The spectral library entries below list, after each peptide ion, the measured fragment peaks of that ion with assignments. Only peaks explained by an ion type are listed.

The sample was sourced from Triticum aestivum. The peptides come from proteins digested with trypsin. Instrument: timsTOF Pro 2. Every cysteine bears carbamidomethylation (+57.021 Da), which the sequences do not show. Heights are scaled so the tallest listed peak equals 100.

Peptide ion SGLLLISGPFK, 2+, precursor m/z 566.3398
[761.46, 100][y7]  [258.14, 81][b3]  [648.37, 79][y6]  [535.29, 62][y5]  [874.53, 42][y8]  [448.25, 31][y4]  [371.23, 30][b4]  [199.18, 22][int LL-CO]  [227.17, 20][int LL]  [391.23, 14][y3]
[453.34, 12][int LLLI]  [245.12, 10][int PF]  [373.22, 9][y3-H2O]  [217.13, 7][int PF-CO]
Match probability: 99%